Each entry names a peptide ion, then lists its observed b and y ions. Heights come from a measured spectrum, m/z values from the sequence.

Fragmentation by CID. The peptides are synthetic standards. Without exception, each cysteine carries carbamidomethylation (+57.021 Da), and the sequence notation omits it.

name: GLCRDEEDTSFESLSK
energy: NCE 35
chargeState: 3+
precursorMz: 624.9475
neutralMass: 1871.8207
# m/e, rel_int, Ion
710.372, 100, y6
538.719, 83, b9(2+)
797.404, 78, y7
582.235, 70, b10(2+)
851.865, 44, y14(2+)
563.304, 42, y5
434.261, 28, y4
488.195, 23, b8(2+)
720.291, 22, b12(2+)
820.349, 21, b14(2+)
898.452, 19, y8
860.357, 18, b7
430.682, 17, b7(2+)
693.799, 17, y12(2+)
863.865, 15, b15(2+)
771.850, 12, y13(2+)
731.314, 12, b6
602.271, 11, b5
507.243, 11, y9(2+)
975.384, 11, b8
347.229, 11, y3
449.729, 10, y8(2+)
763.807, 10, b13(2+)
234.145, 9, y2
1013.479, 9, y9
399.206, 9, y7(2+)
487.245, 8, b4
1076.431, 7, b9
571.764, 7, y10(2+)
355.690, 6, y6(2+)
908.407, 6, y15(2+)
655.770, 5, b11(2+)
331.143, 5, b3
244.126, 5, b4(2+)
366.161, 3, b6(2+)
1163.463, 3, b10
636.286, 2, y11(2+)
1142.521, 2, y10
282.155, 1, y5(2+)
END

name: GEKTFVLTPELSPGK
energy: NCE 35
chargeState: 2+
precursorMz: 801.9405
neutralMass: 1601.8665
# m/e, rel_int, Ion
941.530, 100, y9
727.398, 98, y7
828.446, 91, y8
1040.599, 62, y10
775.435, 58, b7
1187.667, 52, y11
662.351, 50, b6
876.483, 49, b8
708.909, 48, y13(2+)
1288.715, 43, y12
1302.694, 27, b12
301.187, 21, y3
563.282, 20, b5
1215.662, 15, b11
416.214, 13, b4
388.219, 13, y4
388.221, 13, b7(2+)
501.303, 10, y5
1102.578, 8, b10
315.166, 8, b3
700.377, 7, b13(2+)
630.346, 3, y6
1456.768, 3, b14
608.335, 2, b11(2+)
773.430, 2, y14(2+)
973.535, 2, b9
1416.810, 1, y13
594.337, 1, y11(2+)
1399.747, 1, b13
471.269, 1, y9(2+)
487.271, 1, b9(2+)
364.203, 1, y7(2+)
END

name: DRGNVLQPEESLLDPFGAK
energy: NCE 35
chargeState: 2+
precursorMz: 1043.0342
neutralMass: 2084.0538
# m/e, rel_int, Ion
1566.776, 100, b14
519.293, 98, y5
783.411, 42, b7
1302.658, 27, y12
1451.749, 19, b13
1138.549, 9, b10
1009.506, 8, b9
947.520, 8, y9
655.352, 7, b6
634.320, 5, y6
969.981, 5, b18(2+)
1338.665, 4, b12
1076.562, 4, y10
422.240, 4, y4
1225.581, 4, b11
860.488, 3, y8
747.404, 3, y7
1430.716, 3, y13
542.268, 2, b5
1810.897, 2, b16
1543.800, 2, y14
1867.918, 2, b17
443.200, 1, b4
1938.956, 1, b18
1813.933, 1, y17
880.464, 1, b8
934.463, 1, b17(2+)
907.470, 1, y17(2+)
603.306, 1, y11(2+)
1205.605, 1, y11
726.378, 1, b13(2+)
832.418, 1, b15(2+)
613.294, 1, b11(2+)
1642.869, 1, y15
505.257, 1, b9(2+)
1663.829, 1, b15
474.263, 1, y9(2+)
329.157, 1, b3
1756.912, 1, y16
END

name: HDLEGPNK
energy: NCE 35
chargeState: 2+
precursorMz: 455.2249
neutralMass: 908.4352
# m/e, rel_int, Ion
415.230, 100, y4
495.220, 88, b4
772.384, 87, y7
657.357, 83, y6
253.093, 61, b2
763.337, 49, b7
552.241, 38, b5
544.273, 38, y5
358.208, 17, y3
366.177, 14, b3
386.695, 13, y7(2+)
147.113, 11, y1
325.151, 10, b6(2+)
261.156, 7, y2
649.294, 7, b6
329.182, 5, y6(2+)
208.119, 2, y4(2+)
END